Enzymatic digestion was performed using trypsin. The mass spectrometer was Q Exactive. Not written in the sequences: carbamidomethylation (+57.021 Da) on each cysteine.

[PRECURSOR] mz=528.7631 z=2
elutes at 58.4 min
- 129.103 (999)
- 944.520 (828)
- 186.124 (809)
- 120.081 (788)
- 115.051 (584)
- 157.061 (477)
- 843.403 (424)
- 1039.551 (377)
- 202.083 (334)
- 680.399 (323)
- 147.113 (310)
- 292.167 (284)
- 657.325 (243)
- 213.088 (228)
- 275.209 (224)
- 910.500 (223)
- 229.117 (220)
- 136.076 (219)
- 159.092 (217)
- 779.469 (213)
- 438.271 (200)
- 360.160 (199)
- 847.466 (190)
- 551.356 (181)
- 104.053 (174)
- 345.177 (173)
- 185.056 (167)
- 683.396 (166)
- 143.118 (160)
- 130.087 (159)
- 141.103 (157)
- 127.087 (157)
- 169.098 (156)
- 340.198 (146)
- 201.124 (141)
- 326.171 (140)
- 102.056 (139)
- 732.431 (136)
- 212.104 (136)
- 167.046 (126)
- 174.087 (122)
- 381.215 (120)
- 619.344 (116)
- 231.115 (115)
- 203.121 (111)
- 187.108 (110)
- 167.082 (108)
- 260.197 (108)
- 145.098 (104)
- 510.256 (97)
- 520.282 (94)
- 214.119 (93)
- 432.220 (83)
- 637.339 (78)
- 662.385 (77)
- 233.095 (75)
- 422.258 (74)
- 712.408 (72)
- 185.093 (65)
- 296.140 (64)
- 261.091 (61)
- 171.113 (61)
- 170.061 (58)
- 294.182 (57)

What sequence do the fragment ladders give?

The neutral mass of the precursor (m/z 528.7631, 2+) is 1055.512 Da.

y series (read from the C-terminus; start 19.018, water plus a proton):
y1 147.113: +128.095 = K
y2 294.182: +147.069 = F
y3 381.215: +87.033 = S
y4 510.256: +129.041 = E
y5 657.325: +147.069 = F
y6 843.403: +186.078 = W
From the end of the y ladder to the whole peptide (MH+): 213.12 = a gap, perhaps G + R, or N + V

Combined: [213.12 Da]WFESFK. These steps give only the mass of each gap.

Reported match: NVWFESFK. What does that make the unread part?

NV weighs 213.111, for the gap of 213.12.
Peptide mass: 1055.508 Da (calculated).

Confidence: high, 99%
Marked peaks: {"y1-H2O+": 129.103, "a2+": 186.124, "imm. F": 120.081, "y6+": 843.403, "y1+": 147.113, "y5+": 657.325, "imm. W": 159.092, "y1-NH3+": 130.087, "imm. E": 102.056, "y3+": 381.215, "y4+": 510.256, "b2+": 214.119, "y2+": 294.182}
Looks chimeric with: SNPNKLFTAVEMVELYKK (4+), giving b2+ 202.083, y2+ 275.209, y3+ 438.271, y4+ 551.356, y5+ 680.399, y6+ 779.469, y8+ 1039.551